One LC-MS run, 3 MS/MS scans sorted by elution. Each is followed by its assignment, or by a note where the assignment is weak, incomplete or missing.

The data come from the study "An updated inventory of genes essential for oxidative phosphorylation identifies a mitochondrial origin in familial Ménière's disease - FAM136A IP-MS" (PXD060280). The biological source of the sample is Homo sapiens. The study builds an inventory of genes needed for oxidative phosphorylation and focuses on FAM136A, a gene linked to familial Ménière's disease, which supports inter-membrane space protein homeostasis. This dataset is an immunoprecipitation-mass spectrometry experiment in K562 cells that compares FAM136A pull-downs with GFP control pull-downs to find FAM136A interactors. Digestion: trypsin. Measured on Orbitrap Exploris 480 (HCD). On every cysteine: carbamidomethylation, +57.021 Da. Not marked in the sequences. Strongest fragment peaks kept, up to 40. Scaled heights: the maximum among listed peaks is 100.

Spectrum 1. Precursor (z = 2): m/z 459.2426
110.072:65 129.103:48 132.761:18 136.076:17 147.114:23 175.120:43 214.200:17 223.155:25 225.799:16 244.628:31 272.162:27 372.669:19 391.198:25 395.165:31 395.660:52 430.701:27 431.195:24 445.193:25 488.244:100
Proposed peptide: none found
Measured neutral mass: 916.471 Da

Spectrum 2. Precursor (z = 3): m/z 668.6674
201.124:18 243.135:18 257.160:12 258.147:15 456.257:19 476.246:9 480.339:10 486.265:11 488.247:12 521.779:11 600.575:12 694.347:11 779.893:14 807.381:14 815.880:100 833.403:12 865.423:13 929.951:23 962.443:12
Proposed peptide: RRGDALIEMESEQDVQK
Conf.: 0.90
Chemical formula: C81H138N26O31S | Mass error: +3.1 ppm | Explained intensity: 64% | Organism: Homo sapiens | Measured neutral mass: 2002.980 Da
Annotated peaks:
201.124 18 unassigned
243.135 18 b4(2+)
257.160 12 y2-H2O
258.147 15 y2-NH3
456.257 19 b8(2+)
476.246 9 unassigned
480.339 10 unassigned
486.265 11 unassigned
488.247 12 unassigned
521.779 11 b9(2+)
600.575 12 unassigned
694.347 11 b12(2+)
779.893 14 unassigned
807.381 14 unassigned
815.880 100 b14(2+)
833.403 12 y7
865.423 13 b15(2+)
929.951 23 unassigned
962.443 12 y8

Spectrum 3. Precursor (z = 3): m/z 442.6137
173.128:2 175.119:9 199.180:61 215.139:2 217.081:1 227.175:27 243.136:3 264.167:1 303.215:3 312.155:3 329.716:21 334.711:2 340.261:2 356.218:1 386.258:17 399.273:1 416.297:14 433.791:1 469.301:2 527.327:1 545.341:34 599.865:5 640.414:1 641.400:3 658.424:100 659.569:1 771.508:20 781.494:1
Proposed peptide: GVRLELIGLISR
Conf.: 0.90
Chemical formula: C59H108N18O16 | Mass error: +0.2 ppm | Explained intensity: 90% | Organism: Homo sapiens | Measured neutral mass: 1324.819 Da
Annotated peaks:
173.128 2 unassigned
175.119 9 y1
199.180 61 int(LI-CO)
215.139 2 int(LE-CO)
217.081 1 unassigned
227.175 27 int(LI)
243.136 3 int(LE)
264.167 1 y5-H2O(2+)
303.215 3 unassigned
312.155 3 unassigned
329.716 21 y6(2+)
334.711 2 b6(2+)
340.261 2 unassigned
356.218 1 int(LEL)
386.258 17 y7(2+)
399.273 1 unassigned
416.297 14 unassigned
433.791 1 unassigned
469.301 2 int(LELI)
527.327 1 y5-H2O
545.341 34 y5
599.865 5 unassigned
640.414 1 y6-H2O
641.400 3 y6-NH3
658.424 100 y6
659.569 1 unassigned
771.508 20 y7
781.494 1 b7